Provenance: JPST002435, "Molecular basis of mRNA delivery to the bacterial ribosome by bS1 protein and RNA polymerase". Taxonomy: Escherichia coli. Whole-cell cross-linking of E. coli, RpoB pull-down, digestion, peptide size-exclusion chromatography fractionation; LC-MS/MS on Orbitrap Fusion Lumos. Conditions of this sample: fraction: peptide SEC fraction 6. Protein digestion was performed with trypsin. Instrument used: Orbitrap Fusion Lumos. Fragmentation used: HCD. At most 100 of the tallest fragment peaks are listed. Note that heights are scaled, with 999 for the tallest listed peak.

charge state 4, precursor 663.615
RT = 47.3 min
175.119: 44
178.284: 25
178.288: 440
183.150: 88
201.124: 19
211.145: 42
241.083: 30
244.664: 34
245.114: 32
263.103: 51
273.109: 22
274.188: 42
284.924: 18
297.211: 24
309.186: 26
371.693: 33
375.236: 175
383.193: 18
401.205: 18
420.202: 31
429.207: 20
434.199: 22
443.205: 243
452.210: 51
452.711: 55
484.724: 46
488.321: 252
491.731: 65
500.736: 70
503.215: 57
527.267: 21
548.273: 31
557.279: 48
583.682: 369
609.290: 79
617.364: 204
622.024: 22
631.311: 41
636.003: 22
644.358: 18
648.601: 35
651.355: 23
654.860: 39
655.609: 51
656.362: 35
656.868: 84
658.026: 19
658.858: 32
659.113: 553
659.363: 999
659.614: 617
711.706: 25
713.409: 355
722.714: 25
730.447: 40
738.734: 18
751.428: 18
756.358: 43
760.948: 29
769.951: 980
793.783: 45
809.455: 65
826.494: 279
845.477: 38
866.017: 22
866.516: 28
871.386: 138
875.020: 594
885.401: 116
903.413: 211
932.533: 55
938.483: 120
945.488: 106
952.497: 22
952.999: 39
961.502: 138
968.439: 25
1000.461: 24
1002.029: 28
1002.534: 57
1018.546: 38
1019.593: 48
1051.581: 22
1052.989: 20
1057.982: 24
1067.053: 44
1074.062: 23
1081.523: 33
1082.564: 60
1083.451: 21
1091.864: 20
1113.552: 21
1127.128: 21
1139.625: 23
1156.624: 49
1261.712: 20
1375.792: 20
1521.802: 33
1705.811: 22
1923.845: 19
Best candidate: EE[Methyl]KPEFD[Methyl]PILLRPVDDLELTVR
Estimated confidence: tentative, 40%
Next best: E[Methyl]EKPEFD[Methyl]PILLRPVDDLELTVR, doubtful, 35%; EEK[Methyl]PEFD[Methyl]PILLRPVDDLELTVR, doubtful, 5%
The fragments leave the site open.
Neutral mass: 2650.431 Da
Peak labels (first sequence):
* 175.119 = y1 +R
* 274.188 = y2 +V
* 375.236 = y3 +T
* 488.321 = y4 +L
* 244.664 = y4²⁺
* 617.364 = y5 +E
* 309.186 = y5²⁺
* 730.447 = y6 +L
* 845.477 = y7 +D
* 1156.624 = y10 +PVD
* 656.868 = y11²⁺ +R
* 713.409 = y12²⁺ +L
* 769.951 = y13²⁺ +L
* 826.494 = y14²⁺ +I
* 875.020 = y15²⁺ +P
* 583.682 = y15³⁺
* 793.783 = y20³⁺
* 1261.712 = y21²⁺ +E[Methyl]
* 273.109 = b2 +EE[Methyl]
* 401.205 = b3 +K
* 903.413 = b7
* 452.210 = b7²⁺
* 1000.461 = b8 +P
* 500.736 = b8²⁺
* 1113.552 = b9 +I
* 557.279 = b9²⁺
* 961.502 = b16²⁺
* 1082.564 = b18²⁺ +LE
* 760.948 = y13-H2O²⁺
* 866.017 = y15-H2O²⁺
* 383.193 = b3-H2O
* 609.290 = b5-H2O
* 756.358 = b6-H2O
* 885.401 = b7-H2O
* 443.205 = b7-H2O²⁺
* 491.731 = b8-H2O²⁺
* 548.273 = b9-H2O²⁺
* 952.497 = b16-H2O²⁺
* 1074.062 = b18-NH3²⁺
* 245.114 = a2
* 659.113 = parent-H2O⁴⁺
* 659.363 = parent-NH3⁴⁺
* 183.150 = internal PI-CO
* 201.124 = internal TV
* 211.145 = internal PI
* 503.215 = internal PEFD[Methyl]
* 452.711 = b7²⁺ isotope
* 659.614 = parent-NH3⁴⁺ isotope
* 866.516 = y15-H2O²⁺ isotope
* 952.999 = b16-H2O²⁺ isotope